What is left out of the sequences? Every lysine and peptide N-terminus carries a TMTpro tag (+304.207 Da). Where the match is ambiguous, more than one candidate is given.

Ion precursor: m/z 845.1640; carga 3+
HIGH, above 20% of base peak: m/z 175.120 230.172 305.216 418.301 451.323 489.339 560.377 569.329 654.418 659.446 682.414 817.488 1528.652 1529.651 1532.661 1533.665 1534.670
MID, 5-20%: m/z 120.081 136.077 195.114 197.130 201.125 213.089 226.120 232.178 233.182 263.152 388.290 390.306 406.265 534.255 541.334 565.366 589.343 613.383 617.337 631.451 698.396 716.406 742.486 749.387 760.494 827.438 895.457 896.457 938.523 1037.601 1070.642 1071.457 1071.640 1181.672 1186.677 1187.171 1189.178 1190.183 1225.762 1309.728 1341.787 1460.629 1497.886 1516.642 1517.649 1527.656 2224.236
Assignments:
y1+: 451.32
y2+: 565.37
y5+: 1225.76
y5++: 613.38
b1+: 418.30
b2+: 489.34
b3+: 560.38
b4+: 659.45
b5+: 760.49
b7+: 1037.60
b5-H2O+: 742.49
a1+: 390.31
a4+: 631.45
imm. Y: 136.08
cleaved tag: 305.22
Best candidate: LAAVTYNGVDNNKNK
Posterior probability: 99%
PTMs: only the fixed ones
Elemental formula: C93[13C]21H188N24[15N]6O33
Monoisotopic mass: 2532.4482 Da
Precursor error: +8.7 ppm
Explained intensity: 28%
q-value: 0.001
Species: Mus musculus
Precursor neutral mass: 2532.470 Da
Residues whose order the peaks leave open: Y6-N7, G8-D10, N11-K13

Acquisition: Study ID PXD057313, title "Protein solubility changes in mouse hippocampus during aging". Organism: Mus musculus. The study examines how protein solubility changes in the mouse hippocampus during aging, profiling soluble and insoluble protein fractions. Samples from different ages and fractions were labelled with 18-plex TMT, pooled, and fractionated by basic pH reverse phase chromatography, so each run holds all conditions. Recorded for this sample: run type: fraction series; material: hippocampus; fraction: 20. Protease: trypsin. Setup: Orbitrap Exploris 480, HCD.